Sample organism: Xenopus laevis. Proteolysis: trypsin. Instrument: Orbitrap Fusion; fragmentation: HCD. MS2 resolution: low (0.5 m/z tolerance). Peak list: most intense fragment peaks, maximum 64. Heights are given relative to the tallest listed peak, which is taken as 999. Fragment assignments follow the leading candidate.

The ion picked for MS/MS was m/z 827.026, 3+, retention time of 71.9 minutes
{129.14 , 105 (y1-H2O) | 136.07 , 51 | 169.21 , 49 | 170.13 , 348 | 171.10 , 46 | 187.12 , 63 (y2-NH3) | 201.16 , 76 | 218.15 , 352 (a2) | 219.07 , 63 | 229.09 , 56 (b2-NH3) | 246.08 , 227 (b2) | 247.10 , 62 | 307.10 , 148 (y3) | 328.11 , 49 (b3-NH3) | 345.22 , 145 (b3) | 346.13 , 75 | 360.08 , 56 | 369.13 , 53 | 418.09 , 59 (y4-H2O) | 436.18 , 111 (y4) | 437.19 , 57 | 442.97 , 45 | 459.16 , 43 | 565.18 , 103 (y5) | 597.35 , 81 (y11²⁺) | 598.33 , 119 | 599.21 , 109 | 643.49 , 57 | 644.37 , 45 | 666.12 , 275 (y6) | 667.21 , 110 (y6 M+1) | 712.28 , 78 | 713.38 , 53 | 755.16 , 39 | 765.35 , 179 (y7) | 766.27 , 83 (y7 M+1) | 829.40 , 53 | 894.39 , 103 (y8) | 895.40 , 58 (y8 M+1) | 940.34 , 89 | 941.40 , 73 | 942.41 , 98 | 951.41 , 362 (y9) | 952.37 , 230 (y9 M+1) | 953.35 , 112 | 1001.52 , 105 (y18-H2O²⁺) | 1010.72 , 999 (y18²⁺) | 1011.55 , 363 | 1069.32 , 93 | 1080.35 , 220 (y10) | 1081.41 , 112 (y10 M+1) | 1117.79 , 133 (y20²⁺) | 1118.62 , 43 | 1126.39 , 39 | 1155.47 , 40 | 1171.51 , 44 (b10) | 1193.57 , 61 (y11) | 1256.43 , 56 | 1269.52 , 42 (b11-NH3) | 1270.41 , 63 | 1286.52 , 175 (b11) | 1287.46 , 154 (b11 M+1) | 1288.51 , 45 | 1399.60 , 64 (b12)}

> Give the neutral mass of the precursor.
2478.056 Da. Working: subtract the proton mass 1.00728 from the m/z, then multiply by 3.

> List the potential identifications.
NMVDPRDIDDDLEGEVTEECGK - 99%

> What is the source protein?
RRM domain-containing protein (XELAEV_18032548mg, A0A974CQ70), residues 452 to 473; number of other genes with the same peptide: 1.